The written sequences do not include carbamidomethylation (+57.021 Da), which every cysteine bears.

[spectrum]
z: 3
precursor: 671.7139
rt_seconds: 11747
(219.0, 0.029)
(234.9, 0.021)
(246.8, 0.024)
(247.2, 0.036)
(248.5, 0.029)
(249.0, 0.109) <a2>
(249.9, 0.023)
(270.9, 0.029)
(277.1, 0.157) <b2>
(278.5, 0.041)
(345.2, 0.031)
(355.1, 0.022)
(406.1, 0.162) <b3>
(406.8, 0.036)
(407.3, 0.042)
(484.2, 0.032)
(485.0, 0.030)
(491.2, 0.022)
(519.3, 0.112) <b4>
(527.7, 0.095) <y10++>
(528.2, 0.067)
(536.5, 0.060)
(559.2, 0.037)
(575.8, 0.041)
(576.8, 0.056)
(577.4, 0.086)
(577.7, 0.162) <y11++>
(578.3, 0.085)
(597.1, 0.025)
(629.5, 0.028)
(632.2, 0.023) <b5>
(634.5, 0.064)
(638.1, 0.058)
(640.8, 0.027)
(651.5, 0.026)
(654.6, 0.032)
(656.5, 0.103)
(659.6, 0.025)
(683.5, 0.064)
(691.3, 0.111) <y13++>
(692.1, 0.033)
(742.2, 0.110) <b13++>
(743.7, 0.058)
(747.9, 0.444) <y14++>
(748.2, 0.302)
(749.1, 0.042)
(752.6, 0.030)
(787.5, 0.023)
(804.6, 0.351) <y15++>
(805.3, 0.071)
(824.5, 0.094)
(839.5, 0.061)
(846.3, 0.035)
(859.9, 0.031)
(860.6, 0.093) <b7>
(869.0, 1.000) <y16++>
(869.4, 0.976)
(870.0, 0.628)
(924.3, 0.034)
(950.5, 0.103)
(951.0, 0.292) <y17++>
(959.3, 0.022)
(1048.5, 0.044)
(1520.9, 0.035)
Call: LYEIIDIVSLEHGVTLAK 0.99
Modifications: none
Elemental formula: C93H153N21O28
Mass error: +0.2 ppm
Backbone bonds with an ion: 8 of 17
Protein: 6-phosphogluconate phosphatase (yieH, P31467)
Residues: 51-68
Neutral mass: 2012.120 Da
Stretches of unproven order: D6-I7, S9-G13, V14-K18

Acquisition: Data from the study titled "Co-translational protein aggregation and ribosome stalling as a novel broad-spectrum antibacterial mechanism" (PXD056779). Sample origin: Escherichia coli. Conditions of this sample: material: cells. The proteins underwent trypsin digestion. Instrument = LTQ Orbitrap Elite. Expect fragment mass errors of up to 0.5 m/z.